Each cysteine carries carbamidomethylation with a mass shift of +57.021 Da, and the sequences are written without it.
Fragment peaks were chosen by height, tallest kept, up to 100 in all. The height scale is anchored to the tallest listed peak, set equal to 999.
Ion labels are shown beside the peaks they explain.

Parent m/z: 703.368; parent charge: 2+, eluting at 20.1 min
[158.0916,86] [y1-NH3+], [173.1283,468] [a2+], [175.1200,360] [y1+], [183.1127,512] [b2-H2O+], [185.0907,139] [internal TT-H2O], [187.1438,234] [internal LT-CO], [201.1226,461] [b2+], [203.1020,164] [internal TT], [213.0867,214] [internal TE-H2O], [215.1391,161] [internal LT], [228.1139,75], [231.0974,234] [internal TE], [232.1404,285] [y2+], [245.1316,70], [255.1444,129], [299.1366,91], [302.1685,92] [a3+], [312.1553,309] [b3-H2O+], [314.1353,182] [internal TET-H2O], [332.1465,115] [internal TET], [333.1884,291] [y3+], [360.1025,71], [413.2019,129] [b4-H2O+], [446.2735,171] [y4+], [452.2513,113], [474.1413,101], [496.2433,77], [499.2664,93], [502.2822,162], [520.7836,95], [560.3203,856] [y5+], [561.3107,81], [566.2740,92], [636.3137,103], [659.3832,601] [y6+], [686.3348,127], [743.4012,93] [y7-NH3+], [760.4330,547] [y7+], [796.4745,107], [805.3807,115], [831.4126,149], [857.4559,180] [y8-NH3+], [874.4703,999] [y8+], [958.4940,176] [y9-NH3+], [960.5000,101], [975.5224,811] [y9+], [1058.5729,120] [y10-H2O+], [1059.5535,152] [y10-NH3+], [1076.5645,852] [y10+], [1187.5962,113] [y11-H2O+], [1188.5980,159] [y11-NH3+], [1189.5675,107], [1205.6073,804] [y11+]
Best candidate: VTETTNTVNLTGR, probability 99%
PTMs: none
Elemental formula: C57H100N18O23
Bond coverage: 11 of 12
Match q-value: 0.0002
Observed mass: 1404.721 Da
Order not fixed by the main ion series: V1-T2

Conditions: Sample origin: Nicotiana benthamiana. Recorded for this sample: material: leaf; treatment: biotin labelling; time: 30 min; extract: streptavidin enrichment of biotinylated proteins. Peptides were generated by digestion with trypsin. Fragmentation: HCD; instrument: Q Exactive.